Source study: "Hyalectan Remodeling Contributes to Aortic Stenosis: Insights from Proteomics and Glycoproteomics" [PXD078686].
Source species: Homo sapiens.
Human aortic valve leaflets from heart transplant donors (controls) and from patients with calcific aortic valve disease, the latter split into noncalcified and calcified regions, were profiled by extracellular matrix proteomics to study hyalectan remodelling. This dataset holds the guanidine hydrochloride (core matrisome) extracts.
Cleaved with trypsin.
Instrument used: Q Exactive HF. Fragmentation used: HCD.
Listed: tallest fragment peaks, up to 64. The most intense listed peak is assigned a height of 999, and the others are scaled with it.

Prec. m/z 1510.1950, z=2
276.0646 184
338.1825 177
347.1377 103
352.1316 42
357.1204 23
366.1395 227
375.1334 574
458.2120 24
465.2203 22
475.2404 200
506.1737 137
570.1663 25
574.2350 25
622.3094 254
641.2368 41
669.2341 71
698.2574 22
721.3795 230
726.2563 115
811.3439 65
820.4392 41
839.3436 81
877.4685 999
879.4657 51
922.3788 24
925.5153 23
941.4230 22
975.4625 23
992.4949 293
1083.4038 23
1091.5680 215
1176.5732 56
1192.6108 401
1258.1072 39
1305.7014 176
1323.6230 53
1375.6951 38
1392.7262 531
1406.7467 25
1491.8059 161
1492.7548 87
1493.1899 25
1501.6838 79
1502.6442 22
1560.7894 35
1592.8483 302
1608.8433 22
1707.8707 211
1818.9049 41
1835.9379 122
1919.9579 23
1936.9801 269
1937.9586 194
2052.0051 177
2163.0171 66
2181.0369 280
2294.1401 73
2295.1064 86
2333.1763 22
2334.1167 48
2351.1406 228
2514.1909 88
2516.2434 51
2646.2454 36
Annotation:
y_2 +YR 338.1825
y_3 +H 475.2404
y_4 +F 622.3094
y_5 +V 721.3795
y_6 +V 820.4392
y_7 +G 877.4685
y_8 +D 992.4949
y_9 +V 1091.5680
y_10 +T 1192.6108
y_11 +L 1305.7014
y_12 +S 1392.7262
y_13 +V 1491.8059
y_14 +T 1592.8483
y_15 +D 1707.8707
y_16 +Q 1835.9379
y_17 +T 1936.9801
y_18 +D 2052.0051
y_19 +E 2181.0369
y_20 +I 2294.1401
y_21 +G 2351.1406
y_22 +Y 2514.1909
b_2 +C[+57.0215]D 276.0646
b_3 +V 375.1334
b_4 +M 506.1737
b_5 +Y 669.2341
b_6 +G 726.2563
b_7 +I 839.3436
b_9 +ED 1083.4038
y_3-NH3 458.2120
y_8-NH3 975.4625
y_12-NH3 1375.6951
y_16-NH3 1818.9049
y_17-NH3 1919.9579
y_19-H2O 2163.0171
y_21-NH3 2334.1167
b_3-H2O 357.1204
a_3 347.1377
a_7 811.3439
precursor-NH3^2 1501.6838
internal MYG 352.1316
internal MYGI 465.2203
Hits:
1) C[+57.0215]DVMYGIEDTQDTVSLTVDGVVFHYR: 99%
PTMs: carbamidomethylation on C1
Chemical formula: C131H199N33O45S2
Precursor mass error: +0.5 ppm
Share of listed intensity explained: 86%
Bond coverage: 23 of 25
Organism: Homo sapiens